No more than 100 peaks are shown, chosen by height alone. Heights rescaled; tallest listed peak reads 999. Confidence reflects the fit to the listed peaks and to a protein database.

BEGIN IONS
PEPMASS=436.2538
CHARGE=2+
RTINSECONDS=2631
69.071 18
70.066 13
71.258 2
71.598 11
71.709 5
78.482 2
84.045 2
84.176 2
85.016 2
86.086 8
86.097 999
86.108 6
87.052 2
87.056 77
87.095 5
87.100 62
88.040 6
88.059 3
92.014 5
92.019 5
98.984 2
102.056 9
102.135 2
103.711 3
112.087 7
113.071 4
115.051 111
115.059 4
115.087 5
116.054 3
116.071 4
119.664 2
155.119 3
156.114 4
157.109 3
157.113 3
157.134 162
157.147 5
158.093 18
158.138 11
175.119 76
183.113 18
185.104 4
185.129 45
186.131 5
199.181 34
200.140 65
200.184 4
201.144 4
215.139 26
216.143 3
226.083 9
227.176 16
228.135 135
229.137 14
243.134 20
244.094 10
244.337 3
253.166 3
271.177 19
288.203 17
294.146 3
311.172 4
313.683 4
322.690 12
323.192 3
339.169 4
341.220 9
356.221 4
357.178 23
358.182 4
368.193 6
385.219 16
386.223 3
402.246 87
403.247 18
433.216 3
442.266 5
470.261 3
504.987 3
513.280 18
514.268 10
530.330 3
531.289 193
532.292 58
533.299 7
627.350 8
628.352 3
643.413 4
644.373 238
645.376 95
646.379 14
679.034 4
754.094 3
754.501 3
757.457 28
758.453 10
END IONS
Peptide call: (carb)-AILENLR - probable
Calculated mass: 870.4923 Da | Intensity explained: 84% | Neutral mass: 870.493 Da | Residues the ladder does not order: none
Peak annotations:
86.097 imm(L/I)
644.373 y5
531.289 y4
228.135 b2
115.051 b1
645.376 y5 13C
402.246 y3
87.056 a1
175.119 y1
200.140 a2
532.292 y4 13C
199.181 internal-IL-CO
757.457 y6
215.139 internal-LE-CO
357.178 internal-LEN
243.134 internal-LE
271.177 y2-NH3
158.093 y1-NH3
513.280 y4-H2O
403.247 y3 13C
288.203 y2
227.176 internal-IL
385.219 y3-NH3
229.137 b2 13C
646.379 y5 13C2
322.690 y5(2+)
514.268 y4-NH3
244.094 internal-EN
102.056 imm(E)
226.083 internal-EN-H2O
341.220 b3
627.350 y5-NH3
112.087 imm(R-NH3)
533.299 y4 13C2
442.266 a4
201.144 a2 13C
339.169 internal-LEN-H2O
313.683 y5-H2O(2+)
200.184 internal-IL-CO 13C
356.221 internal-ILE
358.182 internal-LEN 13C
116.054 b1 13C
386.223 y3-NH3 13C
157.109 y1-H2O
216.143 internal-LE-CO 13C
470.261 b4
628.352 y5-NH3 13C
323.192 y5(2+) 13C
84.045 imm(E-H2O)

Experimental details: The sample was taken from Sus scrofa domesticus. The sample: material: decellularized heart extracellular matrix hydrogel. Proteolysis was carried out with trypsin. The spectra come from Q Exactive HF, and fragmentation was by HCD.